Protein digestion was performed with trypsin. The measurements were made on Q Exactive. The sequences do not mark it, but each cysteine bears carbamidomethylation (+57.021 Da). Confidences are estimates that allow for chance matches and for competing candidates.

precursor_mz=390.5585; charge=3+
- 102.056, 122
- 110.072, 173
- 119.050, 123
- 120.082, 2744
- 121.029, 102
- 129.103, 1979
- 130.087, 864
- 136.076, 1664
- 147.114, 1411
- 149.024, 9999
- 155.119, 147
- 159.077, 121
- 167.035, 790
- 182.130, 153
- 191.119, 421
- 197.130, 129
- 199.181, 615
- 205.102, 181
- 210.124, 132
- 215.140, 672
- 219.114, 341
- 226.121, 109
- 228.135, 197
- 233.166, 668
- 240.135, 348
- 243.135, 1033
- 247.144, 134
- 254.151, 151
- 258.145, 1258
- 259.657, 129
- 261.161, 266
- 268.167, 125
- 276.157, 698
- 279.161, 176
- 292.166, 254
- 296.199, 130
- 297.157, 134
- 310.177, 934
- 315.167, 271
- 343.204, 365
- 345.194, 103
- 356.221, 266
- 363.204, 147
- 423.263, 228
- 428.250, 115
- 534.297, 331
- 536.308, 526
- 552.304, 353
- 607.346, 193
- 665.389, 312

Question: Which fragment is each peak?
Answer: 120.08 = imm(F) | 129.10 = y1-H2O | 136.08 = imm(Y) | 147.11 = y1 | 258.15 = y2-H2O | 130.09 = y1-NH3 | 276.16 = y2 | 536.31 = y4 | 292.17 = b2 | 607.35 = y5 | 363.20 = b3 | 102.06 = imm(E) | 345.19 = b3-H2O

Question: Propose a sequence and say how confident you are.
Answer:
#1 YKASIAFIEK	0.99